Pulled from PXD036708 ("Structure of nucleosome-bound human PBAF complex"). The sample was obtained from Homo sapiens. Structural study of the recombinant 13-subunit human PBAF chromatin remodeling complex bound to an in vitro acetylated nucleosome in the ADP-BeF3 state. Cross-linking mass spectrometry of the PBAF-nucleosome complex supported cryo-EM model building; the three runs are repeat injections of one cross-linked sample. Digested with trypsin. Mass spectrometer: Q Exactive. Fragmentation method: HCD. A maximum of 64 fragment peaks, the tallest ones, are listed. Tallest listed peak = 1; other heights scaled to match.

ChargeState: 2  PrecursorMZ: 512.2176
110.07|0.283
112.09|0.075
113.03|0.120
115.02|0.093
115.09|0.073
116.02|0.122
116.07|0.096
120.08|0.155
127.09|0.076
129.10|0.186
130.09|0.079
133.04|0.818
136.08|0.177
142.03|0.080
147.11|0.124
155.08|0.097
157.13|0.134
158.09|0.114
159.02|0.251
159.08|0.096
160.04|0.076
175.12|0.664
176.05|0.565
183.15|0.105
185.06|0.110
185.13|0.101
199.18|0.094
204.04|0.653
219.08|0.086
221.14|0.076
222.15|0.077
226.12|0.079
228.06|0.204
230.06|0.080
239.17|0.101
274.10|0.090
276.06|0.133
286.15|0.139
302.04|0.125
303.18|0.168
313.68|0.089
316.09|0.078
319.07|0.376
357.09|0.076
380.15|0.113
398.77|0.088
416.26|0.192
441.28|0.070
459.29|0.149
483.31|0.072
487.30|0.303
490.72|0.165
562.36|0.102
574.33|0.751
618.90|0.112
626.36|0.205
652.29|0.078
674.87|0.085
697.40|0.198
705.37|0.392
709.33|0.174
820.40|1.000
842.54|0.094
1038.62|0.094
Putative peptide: [+43.0058]-C[+57.0215]DMSALQR [very likely, 90%]
Modified residues: carbamylation on the N-terminus and carbamidomethylation on C1 | Elemental formula: C38H66N14O15S2 | Theoretical neutral mass: 1022.4274 Da | Mass error: -6.5 ppm | Bonds covered: 7 of 7 | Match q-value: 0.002 | From protein: SWI/SNF-related matrix-associated actin-dependent regulator of chromatin subfamily A member 4 (SMARCA4, P51532) | Residues: 998-1005 | Protein's organism: Homo sapiens | Order taken from the database: none
Interpreted peaks:
112.09: Imm-R-NH3
133.04: Imm-C(cam)
157.13: internal AL-CO
158.09: y1-NH3
159.08: internal SA
175.12: y1
176.05: a1
185.13: internal AL
204.04: b1
219.08: internal MS
286.15: y2-NH3
303.18: y2
319.07: b2
416.26: y3
487.30: y4
574.33: y5
705.37: y6
820.40: y7